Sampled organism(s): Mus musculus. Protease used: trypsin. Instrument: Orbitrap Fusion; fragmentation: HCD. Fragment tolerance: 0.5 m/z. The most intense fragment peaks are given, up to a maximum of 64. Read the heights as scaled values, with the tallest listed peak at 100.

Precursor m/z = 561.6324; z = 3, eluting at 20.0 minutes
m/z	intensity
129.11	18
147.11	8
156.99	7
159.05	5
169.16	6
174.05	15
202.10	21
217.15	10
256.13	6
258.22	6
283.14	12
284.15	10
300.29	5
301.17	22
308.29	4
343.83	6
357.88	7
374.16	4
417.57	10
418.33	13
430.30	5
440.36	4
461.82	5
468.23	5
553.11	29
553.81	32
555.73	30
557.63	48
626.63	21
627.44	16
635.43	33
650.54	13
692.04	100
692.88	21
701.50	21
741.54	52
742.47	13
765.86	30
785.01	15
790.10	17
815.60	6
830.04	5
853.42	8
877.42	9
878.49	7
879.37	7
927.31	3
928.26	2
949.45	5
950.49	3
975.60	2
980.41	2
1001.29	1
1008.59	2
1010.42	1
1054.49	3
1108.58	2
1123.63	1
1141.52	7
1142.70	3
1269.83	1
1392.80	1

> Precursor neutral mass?
Using (m/z − 1.00728) × 3, the mass is 1681.875 Da.

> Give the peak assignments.
y1+ +K at 147.11, y9+ at 1054.49, y10+ +S at 1141.52, y11++ +Q at 635.43, y12++ +L at 692.04, y12+++ at 461.82, y13++ +V at 741.54, y14++ +S at 785.01, b2+ +NS at 202.10, b3+ +V at 301.17, b7++ at 343.83, y1-H2O+ at 129.11, y2-NH3+ at 258.22, b3-H2O+ at 283.14, a2+ at 174.05, y11-H2O++ or y11-NH3++ at 626.63, precursor-H2O+++ at 555.73, y10+ isotope at 1142.70

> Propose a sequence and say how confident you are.
NSVLQSGLSHQEKQK [99%]